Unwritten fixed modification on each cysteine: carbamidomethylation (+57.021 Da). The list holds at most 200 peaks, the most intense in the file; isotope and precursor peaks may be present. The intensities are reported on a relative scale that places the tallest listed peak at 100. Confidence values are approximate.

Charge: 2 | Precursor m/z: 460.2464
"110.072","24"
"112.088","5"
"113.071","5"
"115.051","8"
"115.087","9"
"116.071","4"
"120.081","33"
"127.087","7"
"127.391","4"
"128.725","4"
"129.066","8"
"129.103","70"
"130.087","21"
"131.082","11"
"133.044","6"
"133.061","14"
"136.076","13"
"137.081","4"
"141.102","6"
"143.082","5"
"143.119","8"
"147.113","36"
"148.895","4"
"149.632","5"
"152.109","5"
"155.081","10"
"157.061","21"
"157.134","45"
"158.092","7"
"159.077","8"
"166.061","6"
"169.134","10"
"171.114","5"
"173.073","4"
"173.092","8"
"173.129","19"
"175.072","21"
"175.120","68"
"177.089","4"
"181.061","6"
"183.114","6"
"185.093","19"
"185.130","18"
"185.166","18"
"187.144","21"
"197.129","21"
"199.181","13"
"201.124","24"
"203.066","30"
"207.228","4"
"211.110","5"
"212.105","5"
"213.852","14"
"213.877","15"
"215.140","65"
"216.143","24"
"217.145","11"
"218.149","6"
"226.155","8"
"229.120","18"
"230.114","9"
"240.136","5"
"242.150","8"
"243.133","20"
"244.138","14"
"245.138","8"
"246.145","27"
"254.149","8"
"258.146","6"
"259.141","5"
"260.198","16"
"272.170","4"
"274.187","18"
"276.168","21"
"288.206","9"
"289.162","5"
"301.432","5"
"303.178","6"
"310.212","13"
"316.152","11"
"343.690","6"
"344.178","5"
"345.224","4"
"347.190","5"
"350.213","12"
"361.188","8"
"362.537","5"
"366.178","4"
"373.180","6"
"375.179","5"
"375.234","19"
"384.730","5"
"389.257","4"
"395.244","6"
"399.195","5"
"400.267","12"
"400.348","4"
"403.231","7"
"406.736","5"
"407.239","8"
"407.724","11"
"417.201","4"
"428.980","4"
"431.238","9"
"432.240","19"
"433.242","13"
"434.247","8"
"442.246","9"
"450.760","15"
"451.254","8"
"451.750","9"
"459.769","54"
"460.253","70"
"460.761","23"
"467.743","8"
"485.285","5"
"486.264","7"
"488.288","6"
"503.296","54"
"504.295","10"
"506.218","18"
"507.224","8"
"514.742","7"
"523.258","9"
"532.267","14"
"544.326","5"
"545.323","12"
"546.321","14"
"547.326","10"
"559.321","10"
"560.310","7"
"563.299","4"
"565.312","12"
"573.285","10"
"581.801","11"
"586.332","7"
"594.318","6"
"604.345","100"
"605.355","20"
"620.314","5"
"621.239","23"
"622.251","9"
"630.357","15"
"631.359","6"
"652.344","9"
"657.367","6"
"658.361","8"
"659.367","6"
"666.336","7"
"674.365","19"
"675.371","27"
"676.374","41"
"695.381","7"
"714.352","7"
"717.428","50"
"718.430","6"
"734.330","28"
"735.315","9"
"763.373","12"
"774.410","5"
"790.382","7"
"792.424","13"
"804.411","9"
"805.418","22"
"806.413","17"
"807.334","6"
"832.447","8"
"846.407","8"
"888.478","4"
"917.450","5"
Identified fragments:
- y(1), 175.120
- y(2), 276.168
- y(3), 375.234
- y(4), 503.296
- y(5), 604.345
- y(6), 717.428
- y(7), 832.447
- b(2), 203.066
- b(3), 316.152
- b(4), 417.201
- y(1)-NH3, 158.092
- y(2)-NH3, 259.141
- y(4)-H2O, 485.285
- y(4)-NH3, 486.264
- y(5)-H2O, 586.332
- y(6)-H2O^2, 350.213
- y(7)-H2O^2, 407.724
- b(4)-H2O, 399.195
- a(2), 175.072
- imm. R-NH3, 112.088
- y(4)+i, 504.295
- y(6)+i, 718.430
Peptide candidates:
1) SDLTQVTR - almost certain
PTMs: none
Molecular formula: C37H66N12O15
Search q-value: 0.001
Precursor neutral mass: 918.478 Da
Specificity: one end was not made by the enzyme
Residues the ladder does not order: none

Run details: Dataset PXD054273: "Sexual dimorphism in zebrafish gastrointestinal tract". Material from Danio rerio was analysed. Sample details: material: gastrointestinal tract. The digest was prepared with trypsin. For these measurements the instrument was Q Exactive HF and fragmentation was done by HCD.